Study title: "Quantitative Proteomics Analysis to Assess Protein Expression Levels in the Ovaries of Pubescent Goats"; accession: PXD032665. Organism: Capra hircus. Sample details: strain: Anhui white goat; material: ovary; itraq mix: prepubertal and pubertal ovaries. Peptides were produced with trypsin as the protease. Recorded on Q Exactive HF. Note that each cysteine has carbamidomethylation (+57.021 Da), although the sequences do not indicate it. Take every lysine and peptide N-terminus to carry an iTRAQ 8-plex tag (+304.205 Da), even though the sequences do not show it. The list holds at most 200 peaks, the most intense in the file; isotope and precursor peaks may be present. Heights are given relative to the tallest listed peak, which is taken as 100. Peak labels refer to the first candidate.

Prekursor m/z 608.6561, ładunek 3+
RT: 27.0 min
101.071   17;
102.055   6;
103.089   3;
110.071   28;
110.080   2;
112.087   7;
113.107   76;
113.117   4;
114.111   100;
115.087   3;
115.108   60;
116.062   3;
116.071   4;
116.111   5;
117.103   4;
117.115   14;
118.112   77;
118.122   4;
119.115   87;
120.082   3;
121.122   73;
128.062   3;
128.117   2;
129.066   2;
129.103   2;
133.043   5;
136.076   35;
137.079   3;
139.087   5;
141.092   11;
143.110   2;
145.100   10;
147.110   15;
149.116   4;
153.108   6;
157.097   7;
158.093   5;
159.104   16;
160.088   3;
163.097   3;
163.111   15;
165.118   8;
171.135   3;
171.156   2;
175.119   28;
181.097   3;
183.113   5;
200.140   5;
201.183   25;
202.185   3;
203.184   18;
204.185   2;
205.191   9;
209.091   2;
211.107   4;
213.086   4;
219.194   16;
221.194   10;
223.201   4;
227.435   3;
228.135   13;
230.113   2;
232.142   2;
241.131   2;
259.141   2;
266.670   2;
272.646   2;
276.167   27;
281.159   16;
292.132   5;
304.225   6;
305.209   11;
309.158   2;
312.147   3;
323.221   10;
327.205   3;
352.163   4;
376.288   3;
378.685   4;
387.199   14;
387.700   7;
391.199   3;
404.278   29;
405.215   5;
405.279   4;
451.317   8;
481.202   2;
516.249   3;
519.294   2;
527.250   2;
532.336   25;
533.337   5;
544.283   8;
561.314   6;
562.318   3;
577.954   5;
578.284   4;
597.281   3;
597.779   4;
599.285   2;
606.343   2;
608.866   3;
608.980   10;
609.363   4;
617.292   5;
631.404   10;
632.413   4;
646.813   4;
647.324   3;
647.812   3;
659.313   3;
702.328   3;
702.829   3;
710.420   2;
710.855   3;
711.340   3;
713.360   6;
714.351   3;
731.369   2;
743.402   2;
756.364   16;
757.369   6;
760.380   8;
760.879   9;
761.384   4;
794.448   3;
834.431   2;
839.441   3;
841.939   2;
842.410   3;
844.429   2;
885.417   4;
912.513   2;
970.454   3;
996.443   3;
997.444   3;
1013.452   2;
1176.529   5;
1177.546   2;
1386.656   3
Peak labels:
y1	175.119
y2	276.167
y3	405.215
y4	561.314
y4²⁺	281.159
y6²⁺	387.199
y9²⁺	597.281
y10²⁺	646.813
y11²⁺	710.855
b1	404.278
b2	532.336
b3	631.404
y1-NH3	158.093
y2-NH3	259.141
y4-NH3	544.283
y4-NH3²⁺	272.646
y5-NH3	659.313
y6-NH3	756.364
y6-NH3²⁺	378.685
y7-NH3	885.417
y8-NH3	1013.452
y9-NH3	1176.529
y11-NH3²⁺	702.328
a1	376.288
internal-QVY	391.199
imm(Q)	101.071
imm(E)	102.055
imm(R-NH3)	112.087
imm(Y)	136.076
reporter ion	113.107
reporter ion	113.117
reporter ion	114.111
reporter ion	115.108
reporter ion	116.111
reporter ion	117.103
reporter ion	117.115
reporter ion	118.112
reporter ion	118.122
reporter ion	119.115
reporter ion	121.122
imm(Y) isotope	137.079
y6²⁺ isotope	387.700
b1 isotope	405.279
b2 isotope	533.337
y4 isotope	562.318
b3 isotope	632.413
y11-NH3²⁺ isotope	702.829
y6-NH3 isotope	757.369
Putative IDs:
* VQVYQEPDRETR	almost certain
Formula: C71[13C]7H126N23[15N]O26
Monoisotopic mass: 1822.9480 Da
Mass error: -0.9 ppm
Matched intensity: 63%
Cleavages seen: 8 of 11